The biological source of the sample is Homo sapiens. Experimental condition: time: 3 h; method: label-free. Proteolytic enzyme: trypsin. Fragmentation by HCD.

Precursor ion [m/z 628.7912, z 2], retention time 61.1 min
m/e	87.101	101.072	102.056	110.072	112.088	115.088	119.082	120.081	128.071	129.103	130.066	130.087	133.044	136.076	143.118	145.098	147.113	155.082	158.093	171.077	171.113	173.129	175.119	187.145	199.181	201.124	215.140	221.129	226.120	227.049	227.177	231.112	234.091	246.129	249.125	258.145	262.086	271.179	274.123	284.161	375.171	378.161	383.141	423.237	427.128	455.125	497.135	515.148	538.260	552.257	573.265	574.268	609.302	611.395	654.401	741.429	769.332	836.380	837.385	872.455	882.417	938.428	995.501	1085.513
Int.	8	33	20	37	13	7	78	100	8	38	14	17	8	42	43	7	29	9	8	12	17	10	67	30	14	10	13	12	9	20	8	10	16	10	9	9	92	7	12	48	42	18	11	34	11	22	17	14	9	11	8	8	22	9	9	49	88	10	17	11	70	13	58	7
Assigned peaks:
175.119  y1 +R
423.237  y3 +TF
538.260  y4 +D
609.302  y5 +A
769.332  y6 +C(+57.02)
882.417  y7 +I
995.501  y8 +L
262.086  b2 +TC(+57.02)
375.171  b3 +L
158.093  y1-NH3
234.091  a2
112.088  R-NH3 immonium
120.081  F immonium
133.044  C(cam) immonium
Best match: TC(+57.02)LIC(+57.02)ADTFR [99%]
PTMs: carbamidomethylation on C2 and carbamidomethylation on C5 | Precursor mass error: -0.9 ppm | Backbone bonds with an ion: 7 of 9 | Taxon: Homo sapiens